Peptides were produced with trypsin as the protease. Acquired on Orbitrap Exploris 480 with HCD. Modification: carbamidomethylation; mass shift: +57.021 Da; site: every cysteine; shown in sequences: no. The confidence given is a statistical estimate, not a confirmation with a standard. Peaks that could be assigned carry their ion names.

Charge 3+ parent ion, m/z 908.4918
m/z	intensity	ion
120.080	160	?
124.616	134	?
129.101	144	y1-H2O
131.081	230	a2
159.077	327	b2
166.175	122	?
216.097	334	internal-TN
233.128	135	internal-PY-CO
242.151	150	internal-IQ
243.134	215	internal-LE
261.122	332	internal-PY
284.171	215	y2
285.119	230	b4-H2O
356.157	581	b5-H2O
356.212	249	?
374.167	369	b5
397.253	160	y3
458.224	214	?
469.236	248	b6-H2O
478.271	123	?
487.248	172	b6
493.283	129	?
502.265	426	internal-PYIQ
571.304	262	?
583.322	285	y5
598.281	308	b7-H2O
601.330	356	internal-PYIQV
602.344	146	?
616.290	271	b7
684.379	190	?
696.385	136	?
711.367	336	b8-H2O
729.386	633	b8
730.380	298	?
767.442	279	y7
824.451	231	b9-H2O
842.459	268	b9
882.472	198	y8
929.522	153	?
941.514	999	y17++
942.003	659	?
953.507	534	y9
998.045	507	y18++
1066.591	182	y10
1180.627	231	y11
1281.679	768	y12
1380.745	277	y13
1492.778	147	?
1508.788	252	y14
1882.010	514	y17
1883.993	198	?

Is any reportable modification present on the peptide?
No, there is none to report.

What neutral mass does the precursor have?
2722.454 Da, found by subtracting 1.00728 from the m/z and multiplying the difference by 3.

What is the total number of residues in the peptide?
Residues: 26.

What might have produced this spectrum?
SASGALELIPYIQVTNLADALGELHK - secure, 99%

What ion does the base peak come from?
Peak m/z 941.514 -> y17++: the last 17 residues (PYIQVTNLADALGELHK), charge 2+.

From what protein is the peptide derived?
23S rRNA (Guanosine-2'-O-)-methyltransferase RlmB (rlmB, Q1MIF9, Rhizobium johnstonii), residues 193 to 218 (not unique: other genes encoding it, 10).

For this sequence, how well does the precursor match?
Using the theoretical m/z of 908.4920, one obtains an error of -0.2 ppm.

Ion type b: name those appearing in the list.
b2, b5, b6, b7, b8 and b9.